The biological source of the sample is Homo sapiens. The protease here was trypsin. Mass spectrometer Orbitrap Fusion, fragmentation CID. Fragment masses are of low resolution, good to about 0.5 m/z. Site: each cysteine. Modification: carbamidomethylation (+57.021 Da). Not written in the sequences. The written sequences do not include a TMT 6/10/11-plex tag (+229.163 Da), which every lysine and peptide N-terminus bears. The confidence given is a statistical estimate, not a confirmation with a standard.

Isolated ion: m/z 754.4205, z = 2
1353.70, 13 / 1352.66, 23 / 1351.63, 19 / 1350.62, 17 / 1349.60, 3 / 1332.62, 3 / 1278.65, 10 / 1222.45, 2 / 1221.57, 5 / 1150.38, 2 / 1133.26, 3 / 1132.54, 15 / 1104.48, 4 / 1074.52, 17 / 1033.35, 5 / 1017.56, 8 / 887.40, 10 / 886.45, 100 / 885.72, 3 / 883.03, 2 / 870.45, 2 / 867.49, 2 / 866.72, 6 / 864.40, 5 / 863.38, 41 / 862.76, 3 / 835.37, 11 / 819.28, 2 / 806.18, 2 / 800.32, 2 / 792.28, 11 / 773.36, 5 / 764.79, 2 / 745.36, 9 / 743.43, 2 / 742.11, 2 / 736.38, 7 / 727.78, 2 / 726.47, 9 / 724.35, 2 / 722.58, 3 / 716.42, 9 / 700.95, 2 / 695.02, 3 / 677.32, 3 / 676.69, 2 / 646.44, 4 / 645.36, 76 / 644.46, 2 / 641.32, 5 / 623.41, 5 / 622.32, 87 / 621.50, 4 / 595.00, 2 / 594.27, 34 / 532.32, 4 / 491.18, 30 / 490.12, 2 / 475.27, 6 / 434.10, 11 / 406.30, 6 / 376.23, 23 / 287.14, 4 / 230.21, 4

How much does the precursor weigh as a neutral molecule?
From (m/z − 1.00728) × 2 we get 1506.826 Da.

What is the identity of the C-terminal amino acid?
Lysine (K).

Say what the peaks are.
287.14 (b1), 376.23 (y1), 406.30 (a2), 434.10 (b2), 475.27 (y2), 491.18 (b3), 532.32 (y3), 594.27 (a4), 622.32 (b4), 623.41 (b4 isotope), 645.36 (y4), 646.44 (y4 isotope), 716.42 (y5), 745.36 (prec-H2O++), 773.36 (y6), 792.28 (b6), 835.37 (a7), 863.38 (b7), 864.40 (b7 isotope), 886.45 (y7), 887.40 (y7 isotope), 1017.56 (y8), 1033.35 (b9), 1074.52 (y9), 1104.48 (a10), 1132.54 (b10), 1221.57 (y10), 1222.45 (y10 isotope)

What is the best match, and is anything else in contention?
GFGMP[+15.9949]GAP[+15.9949]GVK
Chance of being right: 90%
Could also be: none found